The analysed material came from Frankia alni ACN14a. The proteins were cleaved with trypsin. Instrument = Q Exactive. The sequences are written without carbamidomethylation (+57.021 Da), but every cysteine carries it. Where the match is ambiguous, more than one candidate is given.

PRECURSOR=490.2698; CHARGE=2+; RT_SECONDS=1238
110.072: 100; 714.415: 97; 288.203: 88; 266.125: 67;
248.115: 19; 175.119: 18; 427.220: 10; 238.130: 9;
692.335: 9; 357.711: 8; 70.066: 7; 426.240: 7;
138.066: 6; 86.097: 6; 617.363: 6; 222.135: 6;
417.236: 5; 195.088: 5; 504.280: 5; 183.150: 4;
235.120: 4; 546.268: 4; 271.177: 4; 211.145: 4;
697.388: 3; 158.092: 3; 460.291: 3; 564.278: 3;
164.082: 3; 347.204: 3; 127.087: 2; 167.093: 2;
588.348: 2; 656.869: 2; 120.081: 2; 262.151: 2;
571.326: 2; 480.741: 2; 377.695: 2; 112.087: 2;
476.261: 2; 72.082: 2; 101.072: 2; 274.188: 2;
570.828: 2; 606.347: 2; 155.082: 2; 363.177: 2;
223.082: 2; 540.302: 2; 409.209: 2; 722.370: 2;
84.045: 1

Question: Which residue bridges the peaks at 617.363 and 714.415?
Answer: The residue matching the gap of 97.052 is proline (P), residue mass 97.053.

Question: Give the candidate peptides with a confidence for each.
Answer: AGHPLTDLR
Certainty: near certain, 99%

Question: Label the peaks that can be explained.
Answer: 70.066 (Imm-P), 86.097 (Imm-L/I), 101.072 (a2), 110.072 (Imm-H), 112.087 (Imm-R-NH3), 158.092 (y1-NH3), 167.093 (int GH-CO), 175.119 (y1), 183.150 (int PL-CO), 195.088 (int GH), 211.145 (int PL), 235.120 (int HP), 238.130 (a3), 248.115 (b3-H2O), 266.125 (b3), 271.177 (y2-NH3), 288.203 (y2), 357.711 (y6^2), 363.177 (b4), 417.236 (y7-H2O^2), 426.240 (y7^2), 427.220 (int PLTD), 476.261 (b5), 504.280 (y4), 540.302 (int PLTDL), 617.363 (y5), 692.335 (b7), 697.388 (y6-NH3), 714.415 (y6)

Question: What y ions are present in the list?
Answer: y1, y2, y4, y5, y6 and y7.

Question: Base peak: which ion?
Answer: The annotation at m/z 110.072 is Imm-H, which stands for the immonium ion of histidine.

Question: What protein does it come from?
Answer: Elongation factor G (FRAAL2131, Q0RNV6), residues 593 to 601.

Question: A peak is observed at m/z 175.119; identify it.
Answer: The peak at m/z 175.119 is y1: the last residue (R), charge 1+.